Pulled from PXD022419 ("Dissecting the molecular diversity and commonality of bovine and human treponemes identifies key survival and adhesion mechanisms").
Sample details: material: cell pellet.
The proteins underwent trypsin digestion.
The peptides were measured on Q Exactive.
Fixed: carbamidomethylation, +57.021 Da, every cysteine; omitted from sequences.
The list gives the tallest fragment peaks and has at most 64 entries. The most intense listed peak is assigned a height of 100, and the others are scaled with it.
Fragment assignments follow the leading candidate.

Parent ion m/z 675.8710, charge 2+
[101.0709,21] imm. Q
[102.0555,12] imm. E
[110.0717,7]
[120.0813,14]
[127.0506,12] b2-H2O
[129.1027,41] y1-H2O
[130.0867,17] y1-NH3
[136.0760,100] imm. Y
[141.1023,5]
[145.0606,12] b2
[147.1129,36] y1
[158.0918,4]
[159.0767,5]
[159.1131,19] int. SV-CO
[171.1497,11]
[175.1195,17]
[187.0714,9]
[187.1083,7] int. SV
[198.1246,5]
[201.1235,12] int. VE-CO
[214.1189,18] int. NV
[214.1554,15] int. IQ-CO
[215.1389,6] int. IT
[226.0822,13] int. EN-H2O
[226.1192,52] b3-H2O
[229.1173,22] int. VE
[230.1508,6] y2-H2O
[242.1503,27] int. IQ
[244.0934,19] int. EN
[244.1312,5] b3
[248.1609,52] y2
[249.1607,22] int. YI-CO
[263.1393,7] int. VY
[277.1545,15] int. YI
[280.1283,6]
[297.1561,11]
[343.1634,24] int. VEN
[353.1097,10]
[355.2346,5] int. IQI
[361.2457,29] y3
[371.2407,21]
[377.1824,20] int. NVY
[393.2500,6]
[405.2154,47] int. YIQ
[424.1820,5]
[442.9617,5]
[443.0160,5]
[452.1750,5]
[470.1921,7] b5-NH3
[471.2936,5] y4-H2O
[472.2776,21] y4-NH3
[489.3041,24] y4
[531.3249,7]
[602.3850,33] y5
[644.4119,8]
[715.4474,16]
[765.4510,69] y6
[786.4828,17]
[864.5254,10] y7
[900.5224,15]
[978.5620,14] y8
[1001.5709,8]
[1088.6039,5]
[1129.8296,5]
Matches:
* GSVENVYIQITK (near certain)
Formula: C60H99N15O20
Precursor mass error: +6.2 ppm
Bond coverage: 10 of 11
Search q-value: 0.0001